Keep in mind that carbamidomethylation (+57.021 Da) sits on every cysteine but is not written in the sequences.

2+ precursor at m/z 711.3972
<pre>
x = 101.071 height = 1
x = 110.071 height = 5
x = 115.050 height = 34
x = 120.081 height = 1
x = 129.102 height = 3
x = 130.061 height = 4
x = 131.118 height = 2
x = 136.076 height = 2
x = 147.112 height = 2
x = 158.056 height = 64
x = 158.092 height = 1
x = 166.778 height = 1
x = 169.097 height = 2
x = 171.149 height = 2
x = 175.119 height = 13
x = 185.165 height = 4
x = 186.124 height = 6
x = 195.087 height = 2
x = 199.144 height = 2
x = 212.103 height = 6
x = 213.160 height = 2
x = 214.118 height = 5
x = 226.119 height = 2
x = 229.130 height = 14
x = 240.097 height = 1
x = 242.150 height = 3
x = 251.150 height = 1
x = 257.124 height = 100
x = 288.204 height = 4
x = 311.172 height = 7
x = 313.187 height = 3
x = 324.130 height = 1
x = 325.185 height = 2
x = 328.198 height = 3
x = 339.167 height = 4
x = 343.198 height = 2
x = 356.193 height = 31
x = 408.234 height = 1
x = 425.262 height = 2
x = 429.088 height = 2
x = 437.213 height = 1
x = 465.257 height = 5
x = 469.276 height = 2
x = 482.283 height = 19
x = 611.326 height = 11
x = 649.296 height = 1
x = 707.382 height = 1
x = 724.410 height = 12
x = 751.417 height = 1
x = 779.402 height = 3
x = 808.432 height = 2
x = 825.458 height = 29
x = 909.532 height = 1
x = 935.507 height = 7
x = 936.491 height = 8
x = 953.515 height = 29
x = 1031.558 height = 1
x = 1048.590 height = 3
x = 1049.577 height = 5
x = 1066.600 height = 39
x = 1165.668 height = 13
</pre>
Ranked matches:
  [+43.0058]-NVVLQTLEGHLR [very strong, 99%]
Modifications: carbamylation on the N-terminus; Molecular formula: C61H104N20O19; Monoisotopic mass: 1420.7787 Da; Intensity explained: 84%; Backbone bonds with an ion: 11 of 11
Fragment annotation: {"y1": 175.119, "y2": 288.204, "y3": 425.262, "y4": 482.283, "y5": 611.326, "y6": 724.410, "y7": 825.458, "y8": 953.515, "y9": 1066.600, "y10": 1165.668, "b1": 158.056, "b2": 257.124, "b3": 356.193, "b4": 469.276, "y1-17": 158.092, "y3-17": 408.234, "y4-17": 465.257, "y6-17": 707.382, "y7-17": 808.432, "y8-18": 935.507, "y8-17": 936.491, "y9-18": 1048.590, "y9-17": 1049.577, "b2-17": 240.097, "b3-17": 339.167, "a1": 130.061, "a2": 229.130, "a3": 328.198, "internal VV-28": 171.149, "internal VL-28": 185.165, "internal GH": 195.087, "internal VV": 199.144, "internal VL": 213.160, "internal LQ": 242.150, "internal HL": 251.150, "internal EGH": 324.130, "internal LQT-18": 325.185, "internal LQT": 343.198, "internal LEGH": 437.213, "Q immonium": 101.071, "H immonium": 110.071}

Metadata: The biological source of the sample is Homo sapiens. Experimental condition: clinical group: histologically normal; time: adult; material: CD4+ T cells; extract: basic reversed-phase peptide fractionation; method: basic reversed-phase fractionation, LTQ Orbitrap Velos; fraction: 15. Proteolysis: trypsin. The data were collected using HCD fragmentation.